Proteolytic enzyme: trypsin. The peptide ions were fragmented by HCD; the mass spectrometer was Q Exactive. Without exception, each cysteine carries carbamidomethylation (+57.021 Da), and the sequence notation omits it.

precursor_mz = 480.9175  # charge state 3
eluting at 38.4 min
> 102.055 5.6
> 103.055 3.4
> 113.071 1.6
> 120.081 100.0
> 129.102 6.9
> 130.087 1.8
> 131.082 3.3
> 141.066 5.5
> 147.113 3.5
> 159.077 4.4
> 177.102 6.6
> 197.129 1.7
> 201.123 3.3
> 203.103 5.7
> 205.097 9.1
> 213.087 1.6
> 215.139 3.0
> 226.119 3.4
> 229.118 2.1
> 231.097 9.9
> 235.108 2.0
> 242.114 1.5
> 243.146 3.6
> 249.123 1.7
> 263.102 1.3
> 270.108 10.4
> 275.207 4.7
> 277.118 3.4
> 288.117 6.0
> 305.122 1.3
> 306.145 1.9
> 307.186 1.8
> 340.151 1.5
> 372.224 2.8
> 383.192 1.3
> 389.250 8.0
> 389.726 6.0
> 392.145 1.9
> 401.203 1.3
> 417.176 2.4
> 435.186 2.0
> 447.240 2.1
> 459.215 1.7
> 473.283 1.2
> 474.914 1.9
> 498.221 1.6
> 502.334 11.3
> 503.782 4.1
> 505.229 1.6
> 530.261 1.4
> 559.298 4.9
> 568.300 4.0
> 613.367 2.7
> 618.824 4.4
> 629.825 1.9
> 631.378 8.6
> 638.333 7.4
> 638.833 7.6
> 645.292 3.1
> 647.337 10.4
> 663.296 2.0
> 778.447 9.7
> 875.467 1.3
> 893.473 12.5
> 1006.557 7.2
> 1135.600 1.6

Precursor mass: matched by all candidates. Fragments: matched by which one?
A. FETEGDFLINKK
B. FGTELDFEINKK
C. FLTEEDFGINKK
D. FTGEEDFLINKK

Final answer: B, FGTELDFEINKK. The b and y ion matches total 6 for A, 19 for B, 5 for C and 12 for D.

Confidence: secure
Identified fragments:
102.055,Imm-E
120.081,Imm-F
129.102,y1-18
130.087,y1-17
131.082,int(GT-28)
141.066,int(GT-18)
147.113,y1
159.077,int(GT)
177.102,a2
201.123,int(LD-28)
203.103,int(TE-28)
205.097,b2
213.087,int(TE-18)
229.118,int(LD)
231.097,int(TE)
235.108,int(DF-28)
243.146,int(NK)
249.123,int(FE-28)
263.102,int(DF)
270.108,int(GTE-18)
275.207,y2
277.118,int(FE)
288.117,int(GTE)
306.145,b3
307.186,y5-18^2+
372.224,y3-17
389.250,y3
389.726,y6^2+
392.145,int(DFE)
401.203,int(GTEL)
417.176,b4-18
435.186,b4
447.240,y7^2+
474.914,parent-18^3+
502.334,y4
503.782,y8^2+
505.229,int(ELDF)
530.261,b5-18
559.298,y9-18^2+
568.300,y9^2+
613.367,y5-18
618.824,y10^2+
631.378,y5
638.333,y11-18^2+
638.833,y11-18^2+ 13C
645.292,b6-18
647.337,y11^2+
663.296,b6
778.447,y6
875.467,y7-18
893.473,y7
1006.557,y8
1135.600,y9